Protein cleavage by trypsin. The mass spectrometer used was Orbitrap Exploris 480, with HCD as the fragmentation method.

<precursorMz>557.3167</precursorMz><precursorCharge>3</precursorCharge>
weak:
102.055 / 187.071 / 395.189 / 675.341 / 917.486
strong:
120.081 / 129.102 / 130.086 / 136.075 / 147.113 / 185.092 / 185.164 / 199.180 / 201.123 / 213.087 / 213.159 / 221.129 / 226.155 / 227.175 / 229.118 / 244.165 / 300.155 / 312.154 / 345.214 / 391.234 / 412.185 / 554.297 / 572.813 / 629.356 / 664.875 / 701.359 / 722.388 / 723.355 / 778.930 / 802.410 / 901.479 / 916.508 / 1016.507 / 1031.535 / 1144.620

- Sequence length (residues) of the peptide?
  16 residues.

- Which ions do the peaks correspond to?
  y1 +K at 147.113, y3 +PT at 345.214, y9 at 916.508, y10 +D at 1031.535, y11 +L at 1144.620, y11^2 at 572.813, y12^2 +I at 629.356, y13^2 +A at 664.875, y14^2 +D at 722.388, y15^2 +I at 778.930, b2 +II at 227.175, y1-18 at 129.102, y1-17 at 130.086, a2 at 199.180, internal-IDA at 300.155

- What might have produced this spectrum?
  IIDAILDGSIDKAPTK (prob. 0.95)

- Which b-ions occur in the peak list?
  b2.